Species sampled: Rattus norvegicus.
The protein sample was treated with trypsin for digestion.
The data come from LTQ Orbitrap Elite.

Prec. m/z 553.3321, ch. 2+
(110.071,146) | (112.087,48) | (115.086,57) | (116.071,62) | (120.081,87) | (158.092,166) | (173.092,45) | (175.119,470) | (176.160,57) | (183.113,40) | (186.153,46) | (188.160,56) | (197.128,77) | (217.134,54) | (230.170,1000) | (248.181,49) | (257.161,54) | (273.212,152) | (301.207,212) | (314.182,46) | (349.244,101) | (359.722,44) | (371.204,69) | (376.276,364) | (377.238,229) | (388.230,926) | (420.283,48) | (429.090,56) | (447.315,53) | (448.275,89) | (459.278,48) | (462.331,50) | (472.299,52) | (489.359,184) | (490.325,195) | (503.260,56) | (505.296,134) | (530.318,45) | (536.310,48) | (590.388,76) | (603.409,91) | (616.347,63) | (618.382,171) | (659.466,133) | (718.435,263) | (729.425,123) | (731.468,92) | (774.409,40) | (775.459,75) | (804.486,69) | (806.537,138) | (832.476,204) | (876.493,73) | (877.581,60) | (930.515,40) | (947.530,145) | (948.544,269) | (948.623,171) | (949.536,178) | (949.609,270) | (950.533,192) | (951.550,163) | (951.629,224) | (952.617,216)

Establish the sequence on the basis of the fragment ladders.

The precursor's neutral mass is 1104.650 Da, given m/z 553.3321 and charge 2+.

Starting from water plus a proton (19.018), the y series reads from the C-terminus:
y1 175.119: +156.101 = R
y 388.230: +213.111 = maybe G + R, or N + V; order not shown
y 503.260: +115.030 = D
y 616.347: +113.087 = L/I
y 729.425: +113.078 = L/I
Delta mass, final y ion to intact peptide (MH+): 376.23 = F with the terminal +229.16

b ladder from the N-terminus, baseline proton = 1.007:
b1 377.238: +376.231 = F with the terminal +229.16
b2 490.325: +113.087 = L/I
b3 603.409: +113.084 = L/I
b4 718.435: +115.026 = D
b5 775.459: +57.024 = G
b6 832.476: +57.017 = G
From: last b ion; to: whole peptide (MH+ - H2O); difference: 255.17 = maybe R + V; order not shown

Joining the ladders at b 832.476 and y 175.119: 99.07 = V

The spectrum is assigned to [TMT6plex]-FLLDGGVR, calculated mass 1104.649 Da. Note that the steps do not separate L from I.

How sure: high, 99%
Peak labels:
ion	m/z
cleaved tag	230.170
y4	388.230
y1	175.119
b4	718.435
b1	377.238
b6	832.476
b2	490.325
y1-NH3	158.092
y7	729.425
a1	349.244
b3	603.409
immonium F	120.081
b5	775.459
y4-NH3	371.204
a6	804.486
y6	616.347
y5	503.260
y2-NH3	257.161
a2	462.331
immonium R-NH3	112.087
y3-NH3	314.182